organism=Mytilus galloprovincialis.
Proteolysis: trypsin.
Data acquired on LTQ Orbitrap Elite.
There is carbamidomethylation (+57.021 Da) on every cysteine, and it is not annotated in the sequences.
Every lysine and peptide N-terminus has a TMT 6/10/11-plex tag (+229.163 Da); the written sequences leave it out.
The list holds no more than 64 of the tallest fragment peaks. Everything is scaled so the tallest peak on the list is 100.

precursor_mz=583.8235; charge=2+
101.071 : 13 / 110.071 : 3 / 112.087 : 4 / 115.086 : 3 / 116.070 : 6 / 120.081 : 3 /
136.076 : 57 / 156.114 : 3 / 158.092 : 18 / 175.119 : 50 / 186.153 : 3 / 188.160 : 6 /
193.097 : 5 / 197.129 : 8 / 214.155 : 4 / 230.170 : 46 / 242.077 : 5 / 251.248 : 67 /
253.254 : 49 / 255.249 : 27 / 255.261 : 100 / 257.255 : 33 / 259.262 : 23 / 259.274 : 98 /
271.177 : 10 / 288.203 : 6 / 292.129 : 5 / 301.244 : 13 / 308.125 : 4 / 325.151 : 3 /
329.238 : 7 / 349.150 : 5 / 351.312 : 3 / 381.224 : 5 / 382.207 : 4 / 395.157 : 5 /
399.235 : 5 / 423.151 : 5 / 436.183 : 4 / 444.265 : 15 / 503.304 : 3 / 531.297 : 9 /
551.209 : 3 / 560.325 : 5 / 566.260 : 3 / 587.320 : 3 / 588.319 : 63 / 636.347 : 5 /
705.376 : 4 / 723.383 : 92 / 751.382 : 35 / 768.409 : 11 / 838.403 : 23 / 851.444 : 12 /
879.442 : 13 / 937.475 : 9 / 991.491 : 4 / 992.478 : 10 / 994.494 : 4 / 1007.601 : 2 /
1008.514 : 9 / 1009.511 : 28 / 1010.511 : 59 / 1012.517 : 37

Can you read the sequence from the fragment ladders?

At charge 2+, a precursor m/z of 583.8235 gives a neutral mass of 1165.632 Da.

Reading the y ions from the C-terminus, with water plus a proton (19.018) as the start:
y1 175.119: +156.101 = R
y2 288.203: +113.084 = L/I
y? 636.347: +348.144 = a stretch of undetermined residues
y? 723.383: +87.036 = S
y? 838.403: +115.020 = D
MH+ exceeds the last y ion by 328.24, corresponding to V with the terminal +229.16

b-ion ladder, read starting at the N-terminus, from a single proton (1.007):
b1 329.238: +328.231 = V with the terminal +229.16
b2 444.265: +115.027 = D
b3 531.297: +87.032 = S
b4 588.319: +57.022 = G
b5 751.382: +163.063 = Y
b6 879.442: +128.060 = Q
The last b ion falls 269.19 short of MH+ minus water, which corresponds to a gap that may be L/I + R (this step gives no order)

Assigned peptide VDSGYQIR, theoretical mass 1165.629 Da. The ladders do not distinguish L from I.

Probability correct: 0.99
Fragment annotation:
101.071: imm Q
112.087: imm R-NH3
136.076: imm Y
158.092: y1-NH3
175.119: y1
230.170: intact tag
271.177: y2-NH3
288.203: y2
301.244: a1
308.125: internal SGY
329.238: b1
349.150: internal GYQ
399.235: y3-NH3
423.151: internal DSGY
436.183: internal SGYQ
444.265: b2
503.304: a3
531.297: b3
560.325: a4
588.319: b4
636.347: y5
723.383: y6
751.382: b5
838.403: y7
851.444: a6
879.442: b6